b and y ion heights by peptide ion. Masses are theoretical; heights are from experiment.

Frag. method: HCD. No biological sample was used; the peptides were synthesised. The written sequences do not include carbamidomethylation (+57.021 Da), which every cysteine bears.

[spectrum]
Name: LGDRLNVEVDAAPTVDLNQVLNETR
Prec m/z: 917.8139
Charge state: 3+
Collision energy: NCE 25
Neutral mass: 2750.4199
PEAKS
[171.113, 7%] = b2
[175.119, 15%] = y1
[276.167, 14%] = y2
[286.140, 4%] = b3
[405.209, 15%] = y3
[449.243, 9%] = b8++
[498.777, 7%] = b9++
[519.252, 27%] = y4
[556.291, 58%] = b10++
[591.809, 34%] = b11++
[627.328, 22%] = b12++
[632.336, 18%] = y5
[731.405, 25%] = y6
[749.897, 100%] = y13++
[768.436, 6%] = b7
[785.415, 18%] = y14++
[833.426, 16%] = b16++
[859.463, 15%] = y7
[897.479, 22%] = b8
[973.506, 33%] = y8
[996.547, 8%] = b9
[1011.019, 11%] = b19++
[1060.553, 8%] = b20++
[1111.574, 8%] = b10
[1182.611, 12%] = b11
[1201.617, 35%] = y10
[1253.648, 90%] = b12
[1401.733, 7%] = y12
[1498.786, 55%] = y13

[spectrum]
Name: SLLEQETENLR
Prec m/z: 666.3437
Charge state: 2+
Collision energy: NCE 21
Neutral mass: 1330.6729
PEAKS
[175.119, 13%] = y1
[201.123, 52%] = b2
[288.203, 8%] = y2
[314.207, 43%] = b3
[402.246, 15%] = y3
[443.250, 32%] = b4
[445.222, 10%] = y7++
[509.744, 11%] = y8++
[531.289, 15%] = y4
[566.286, 100%] = y9++
[571.309, 12%] = b5
[622.828, 5%] = y10++
[632.336, 35%] = y5
[700.351, 12%] = b6
[761.379, 36%] = y6
[801.399, 4%] = b7
[889.437, 49%] = y7
[930.441, 3%] = b8
[1018.480, 43%] = y8
[1044.484, 2%] = b9
[1131.564, 19%] = y9
[1157.568, 4%] = b10

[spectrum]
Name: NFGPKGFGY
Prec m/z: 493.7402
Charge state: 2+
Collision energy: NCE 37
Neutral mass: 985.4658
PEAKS
[182.081, 100%] = y1
[239.103, 41%] = y2
[262.119, 31%] = b2
[319.140, 10%] = b3
[334.674, 6%] = y6++
[386.171, 3%] = y3
[416.193, 1%] = b4
[443.193, 1%] = y4
[544.288, 26%] = b5
[571.287, 19%] = y5
[601.309, 5%] = b6
[668.340, 32%] = y6
[725.362, 46%] = y7
[748.378, 2%] = b7
[805.399, 3%] = b8
[872.430, 3%] = y8

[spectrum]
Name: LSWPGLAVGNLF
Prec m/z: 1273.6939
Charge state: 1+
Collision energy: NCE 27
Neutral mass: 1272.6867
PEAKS
[541.277, 4%] = b5
[620.340, 11%] = y6
[654.361, 10%] = b6
[725.398, 12%] = b7
[824.466, 9%] = b8
[887.499, 100%] = y9
[995.531, 13%] = b10
[1073.578, 28%] = y10
[1108.615, 27%] = b11